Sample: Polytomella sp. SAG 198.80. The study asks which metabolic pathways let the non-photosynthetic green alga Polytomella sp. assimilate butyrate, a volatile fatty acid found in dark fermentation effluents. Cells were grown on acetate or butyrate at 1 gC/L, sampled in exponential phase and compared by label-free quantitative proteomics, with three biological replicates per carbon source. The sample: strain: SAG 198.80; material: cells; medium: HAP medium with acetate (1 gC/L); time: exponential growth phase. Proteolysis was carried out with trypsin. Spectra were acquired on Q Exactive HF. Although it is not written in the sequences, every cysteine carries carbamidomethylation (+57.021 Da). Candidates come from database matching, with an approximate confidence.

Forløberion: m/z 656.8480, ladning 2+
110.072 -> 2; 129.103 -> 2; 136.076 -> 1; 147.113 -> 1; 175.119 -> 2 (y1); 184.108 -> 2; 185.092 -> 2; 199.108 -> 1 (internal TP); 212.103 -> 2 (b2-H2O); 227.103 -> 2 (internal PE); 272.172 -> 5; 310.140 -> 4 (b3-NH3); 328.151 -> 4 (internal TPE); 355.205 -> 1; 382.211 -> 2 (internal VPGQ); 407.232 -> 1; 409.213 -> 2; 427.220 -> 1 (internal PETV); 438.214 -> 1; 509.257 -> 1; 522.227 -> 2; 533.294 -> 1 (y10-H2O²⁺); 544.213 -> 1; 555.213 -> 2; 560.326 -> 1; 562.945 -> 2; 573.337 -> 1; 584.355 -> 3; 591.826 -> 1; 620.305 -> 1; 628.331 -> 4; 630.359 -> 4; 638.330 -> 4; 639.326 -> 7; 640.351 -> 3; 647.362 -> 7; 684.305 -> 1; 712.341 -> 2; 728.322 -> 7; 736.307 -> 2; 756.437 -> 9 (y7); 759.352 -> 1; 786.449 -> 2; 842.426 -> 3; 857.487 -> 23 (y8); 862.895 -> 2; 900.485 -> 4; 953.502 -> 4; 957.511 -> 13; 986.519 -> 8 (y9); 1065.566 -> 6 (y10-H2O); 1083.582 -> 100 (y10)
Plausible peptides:
  QTPETVPGQVTR (confident)
Mods: none | Monoisotopic mass: 1311.6783 Da | Share of listed intensity explained: 61% | Bond coverage: 5 of 11 | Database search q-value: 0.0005 | Measured neutral mass: 1311.681 Da | Residues whose order the peaks leave open: Q1-T2, V6-T11